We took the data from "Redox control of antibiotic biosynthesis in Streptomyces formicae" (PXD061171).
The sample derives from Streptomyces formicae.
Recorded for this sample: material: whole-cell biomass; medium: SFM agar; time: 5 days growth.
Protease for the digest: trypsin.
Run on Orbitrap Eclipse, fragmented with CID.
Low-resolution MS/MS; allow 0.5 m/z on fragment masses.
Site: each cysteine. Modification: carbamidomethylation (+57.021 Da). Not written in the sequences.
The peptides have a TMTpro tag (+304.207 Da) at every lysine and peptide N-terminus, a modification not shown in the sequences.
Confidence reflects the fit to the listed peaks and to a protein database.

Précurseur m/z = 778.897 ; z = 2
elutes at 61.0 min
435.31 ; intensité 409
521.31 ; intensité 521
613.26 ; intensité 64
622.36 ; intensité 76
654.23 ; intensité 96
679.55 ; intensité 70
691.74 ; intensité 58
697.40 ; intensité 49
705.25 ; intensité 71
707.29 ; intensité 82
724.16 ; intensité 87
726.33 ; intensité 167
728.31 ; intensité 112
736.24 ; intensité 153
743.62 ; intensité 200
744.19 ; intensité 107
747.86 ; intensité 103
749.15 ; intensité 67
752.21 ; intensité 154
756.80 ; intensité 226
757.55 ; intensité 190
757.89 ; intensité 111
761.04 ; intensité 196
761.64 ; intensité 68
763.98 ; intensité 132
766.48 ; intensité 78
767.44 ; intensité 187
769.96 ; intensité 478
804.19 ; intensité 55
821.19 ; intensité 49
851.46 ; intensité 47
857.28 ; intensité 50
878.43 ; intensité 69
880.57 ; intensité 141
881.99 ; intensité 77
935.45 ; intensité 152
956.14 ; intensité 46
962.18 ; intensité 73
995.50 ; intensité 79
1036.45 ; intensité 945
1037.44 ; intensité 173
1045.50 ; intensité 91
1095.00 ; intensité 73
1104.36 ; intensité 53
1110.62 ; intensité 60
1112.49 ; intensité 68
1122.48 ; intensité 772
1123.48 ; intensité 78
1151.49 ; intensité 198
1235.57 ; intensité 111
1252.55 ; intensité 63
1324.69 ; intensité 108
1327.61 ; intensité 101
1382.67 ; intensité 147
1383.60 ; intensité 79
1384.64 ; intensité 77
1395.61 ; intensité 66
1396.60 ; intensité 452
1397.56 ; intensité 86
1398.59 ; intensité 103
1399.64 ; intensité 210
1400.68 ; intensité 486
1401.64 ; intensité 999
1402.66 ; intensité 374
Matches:
* TDTGGPSSDLFR [confident, 99%]
Modifications: only the fixed ones; Chemical formula: C60[13C]7H106N16[15N]2O24; Calculated monoisotopic mass: 1555.7803 Da; Source protein: RNA polymerase sigma factor (KY5_2524c, A0A291Q7G3)
Explained peaks:
mz,ion
435.31,y3 +LFR
878.43,y8
935.45,y9 +G
1036.45,y10 +T
1151.49,y11 +D
521.31,b2 +TD
622.36,b3 +T
736.24,b5 +GG
1122.48,b9
1235.57,b10 +L
1382.67,b11 +F
707.29,y6-NH3
769.96,parent-H2O^2
1037.44,y10+i
1123.48,b9+i
1383.60,b11+i